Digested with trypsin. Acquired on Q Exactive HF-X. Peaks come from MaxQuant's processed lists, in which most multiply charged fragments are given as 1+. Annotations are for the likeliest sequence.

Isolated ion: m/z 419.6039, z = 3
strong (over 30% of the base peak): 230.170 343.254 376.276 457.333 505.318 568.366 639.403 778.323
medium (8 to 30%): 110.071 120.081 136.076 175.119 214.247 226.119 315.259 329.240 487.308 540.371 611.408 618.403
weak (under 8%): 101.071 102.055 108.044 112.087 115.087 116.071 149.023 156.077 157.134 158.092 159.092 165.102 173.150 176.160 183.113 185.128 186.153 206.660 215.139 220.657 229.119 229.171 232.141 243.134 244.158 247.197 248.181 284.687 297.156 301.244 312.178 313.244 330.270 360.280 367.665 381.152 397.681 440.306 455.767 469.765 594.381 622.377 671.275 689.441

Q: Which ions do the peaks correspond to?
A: 376.28 = y1, 505.32 = y2, 618.40 = y3, 689.44 = y4, 343.25 = b1, 440.31 = b2, 568.37 = b3, 639.40 = b4, 487.31 = y2-H2O, 244.16 = y2-H2O++, 622.38 = b4-NH3, 315.26 = a1, 540.37 = a3, 611.41 = a4, 157.13 = int(AL-CO), 185.13 = int(AL), 215.14 = int(LE-CO), 226.12 = int(PQ), 243.13 = int(LE), 297.16 = int(PQA), 101.07 = Imm-Q, 102.06 = Imm-E, 230.17 = intact tag

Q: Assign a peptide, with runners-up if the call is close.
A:
- [+229.1629]-IPQALEK[+229.1629] (confidence 99%)

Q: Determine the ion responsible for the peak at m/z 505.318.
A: m/z 505.318 is identified as y2, representing the last 2 residues (EK), charge 1+.

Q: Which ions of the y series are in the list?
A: y1, y2, y3 and y4.